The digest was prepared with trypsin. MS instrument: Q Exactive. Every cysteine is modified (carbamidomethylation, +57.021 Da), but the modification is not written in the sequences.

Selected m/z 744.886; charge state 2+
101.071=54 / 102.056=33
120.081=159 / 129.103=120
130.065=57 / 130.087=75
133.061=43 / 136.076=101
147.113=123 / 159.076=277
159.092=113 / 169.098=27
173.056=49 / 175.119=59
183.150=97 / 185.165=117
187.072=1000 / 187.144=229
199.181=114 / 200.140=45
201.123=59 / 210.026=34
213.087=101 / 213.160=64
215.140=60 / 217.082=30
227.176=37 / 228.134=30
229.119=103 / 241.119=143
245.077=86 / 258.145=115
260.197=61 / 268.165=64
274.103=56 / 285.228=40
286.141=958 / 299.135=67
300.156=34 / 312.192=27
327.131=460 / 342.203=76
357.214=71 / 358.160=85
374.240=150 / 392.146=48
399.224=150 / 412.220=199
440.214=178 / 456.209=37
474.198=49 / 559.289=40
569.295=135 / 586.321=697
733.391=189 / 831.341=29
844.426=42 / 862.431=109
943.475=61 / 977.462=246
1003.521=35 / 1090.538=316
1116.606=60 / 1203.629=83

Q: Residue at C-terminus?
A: Lysine, written K.

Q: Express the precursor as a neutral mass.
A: The m/z less the proton mass (1.00728), all multiplied by 2, is 1487.757 Da.

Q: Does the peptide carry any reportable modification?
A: None.

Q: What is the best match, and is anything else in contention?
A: DAVILDEFPDNIK - near certain, 99%

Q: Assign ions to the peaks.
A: {"y1": 147.113, "y2": 260.197, "y3": 374.240, "y5": 586.321, "y6": 733.391, "y7": 862.431, "y8": 977.462, "y9": 1090.538, "y10": 1203.629, "b2": 187.072, "b3": 286.141, "b4": 399.224, "y1-H2O": 129.103, "y1-NH3": 130.087, "y3-NH3": 357.214, "y5-NH3": 569.295, "y7-H2O": 844.426, "a2": 159.076, "a3": 258.145, "int(VI-CO)": 185.165, "int(IL-CO)": 199.181, "int(NI-CO)": 200.140, "int(LD-CO)": 201.123, "int(PD)": 213.087, "int(VI)": 213.160, "int(DE-CO)": 217.082, "int(IL)": 227.176, "int(NI)": 228.134, "int(LD)": 229.119, "int(DE)": 245.077, "int(PDN)": 327.131, "int(ILD)": 342.203, "int(LDE)": 358.160, "int(DEF)": 392.146, "int(PDNI)": 440.214, "int(FPDN)": 474.198, "imm(E)": 102.056, "imm(F)": 120.081}

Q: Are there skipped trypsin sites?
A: None present.

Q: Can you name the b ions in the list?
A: b2, b3 and b4.

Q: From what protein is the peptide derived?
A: ATP-grasp domain-containing protein (HMPREF9195_00278, A0AA87NN07, Treponema medium), residues 342 to 354.

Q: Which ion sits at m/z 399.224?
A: m/z 399.224 represents b4, namely the first 4 residues (DAVI), charge 1+.